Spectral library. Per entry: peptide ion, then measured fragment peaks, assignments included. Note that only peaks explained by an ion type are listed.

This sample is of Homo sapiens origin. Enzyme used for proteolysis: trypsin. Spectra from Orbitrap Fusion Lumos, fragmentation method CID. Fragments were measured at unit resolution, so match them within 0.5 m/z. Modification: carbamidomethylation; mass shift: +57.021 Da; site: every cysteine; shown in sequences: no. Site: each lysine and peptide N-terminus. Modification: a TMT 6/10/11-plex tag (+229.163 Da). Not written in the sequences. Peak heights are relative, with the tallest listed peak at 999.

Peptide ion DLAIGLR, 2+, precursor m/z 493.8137
699.6[999] (b5)
812.6[772] (b6)
642.5[573] (y6)
345.2[422] (y3 or b1)
485.0[372] (prec-H2O^2)
175.2[289] (y1)
458.4[105] (b2 or y4)
271.2[97] (y2-NH3)
784.6[66] (a6)
671.5[51] (a5)
288.2[44] (y2)
681.5[37] (b5-H2O)
430.3[36] (a2)
813.4[30] (b6+i)
ID confidence: almost certain

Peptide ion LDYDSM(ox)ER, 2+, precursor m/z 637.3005
736.5[999] (b4)
538.3[634] (y4)
458.4[418] (b2)
628.4[311] (prec-H2O^2)
816.5[269] (y6)
1099.6[104] (b7)
ID confidence: almost certain